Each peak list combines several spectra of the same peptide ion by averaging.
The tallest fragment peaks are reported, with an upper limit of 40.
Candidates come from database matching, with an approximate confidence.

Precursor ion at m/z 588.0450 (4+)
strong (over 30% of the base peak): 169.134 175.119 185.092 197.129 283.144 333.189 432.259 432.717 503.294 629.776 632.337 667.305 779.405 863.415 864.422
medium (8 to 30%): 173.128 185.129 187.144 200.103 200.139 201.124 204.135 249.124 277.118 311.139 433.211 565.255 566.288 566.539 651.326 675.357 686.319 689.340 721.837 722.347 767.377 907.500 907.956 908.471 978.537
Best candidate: SPVNHNVDHEEIAKFEAVASR
Probability: 0.99
Elemental formula: C101H157N31O34 | Cleavages seen: 16 of 20 | Order taken from the database: N6-H9, A19-S20
Ions assigned: 169.134 -> int(PV-28) | 175.119 -> y1 | 185.092 -> b2 | 185.129 -> int(IA) | 197.129 -> int(PV) | 200.139 -> int(AK) | 249.124 -> int(FE-28) | 277.118 -> int(FE) | 333.189 -> y3 | 432.259 -> y4 | 503.294 -> y5 | 565.255 -> b10^2 | 566.288 -> y20^4 | 566.539 -> y20^4 iso1 | 629.776 -> b11^2 | 632.337 -> y6 | 651.326 -> y17^3 | 675.357 -> y12^2 | 686.319 -> b12^2 | 689.340 -> y18^3 | 721.837 -> b13^2 | 722.347 -> b13^2 iso1 | 779.405 -> y7 | 907.500 -> y8 | 907.956 -> y16^2 | 908.471 -> y16^2 iso1 | 978.537 -> y9

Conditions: The sample was taken from Escherichia coli. Fragmented by HCD.